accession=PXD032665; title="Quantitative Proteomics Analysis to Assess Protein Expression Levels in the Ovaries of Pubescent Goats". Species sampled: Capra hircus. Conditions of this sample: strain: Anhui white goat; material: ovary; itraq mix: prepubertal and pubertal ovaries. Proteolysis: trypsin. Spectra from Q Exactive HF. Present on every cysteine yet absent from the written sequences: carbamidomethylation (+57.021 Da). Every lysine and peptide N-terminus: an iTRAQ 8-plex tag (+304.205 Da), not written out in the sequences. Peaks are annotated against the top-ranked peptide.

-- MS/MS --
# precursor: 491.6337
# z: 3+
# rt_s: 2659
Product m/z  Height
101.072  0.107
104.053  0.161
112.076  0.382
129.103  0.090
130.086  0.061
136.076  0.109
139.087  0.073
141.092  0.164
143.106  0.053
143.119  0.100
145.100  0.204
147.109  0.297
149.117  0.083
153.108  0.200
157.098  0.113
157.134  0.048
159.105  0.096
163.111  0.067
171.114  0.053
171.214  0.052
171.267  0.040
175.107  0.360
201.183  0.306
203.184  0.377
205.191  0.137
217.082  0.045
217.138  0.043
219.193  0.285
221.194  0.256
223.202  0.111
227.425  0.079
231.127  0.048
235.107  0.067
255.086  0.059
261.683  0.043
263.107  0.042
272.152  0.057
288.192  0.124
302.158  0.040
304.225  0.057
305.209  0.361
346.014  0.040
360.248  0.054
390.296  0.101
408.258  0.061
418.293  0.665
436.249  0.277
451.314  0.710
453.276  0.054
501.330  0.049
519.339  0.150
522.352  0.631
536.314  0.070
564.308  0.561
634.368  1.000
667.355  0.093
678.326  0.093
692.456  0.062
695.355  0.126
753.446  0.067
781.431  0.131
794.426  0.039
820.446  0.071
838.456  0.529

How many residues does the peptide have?
Residues: 8.

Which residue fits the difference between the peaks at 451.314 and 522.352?
The spacing of 71.038 matches alanine (A), whose residue mass is 71.037.

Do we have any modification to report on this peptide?
The answer is no.

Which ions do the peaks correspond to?
b3 at 634.368, y1 at 451.314, b1 at 418.293, y2 at 522.352, b5 at 838.456, cleaved tag at 305.209, b2 at 519.339, b4 at 781.431, a1 at 390.296, b5-H2O at 820.446, y4 at 692.456, b2-H2O at 501.330, y2++ at 261.683

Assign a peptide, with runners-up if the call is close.
1. ITDFGLAK, probability 0.99

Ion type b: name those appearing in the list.
b1, b2, b3, b4 and b5.

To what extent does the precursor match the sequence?
Using the theoretical m/z of 491.6359, one obtains an error of -4.6 ppm.

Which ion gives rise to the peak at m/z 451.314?
What appears at m/z 451.314 is y1, namely the last residue (K), charge 1+.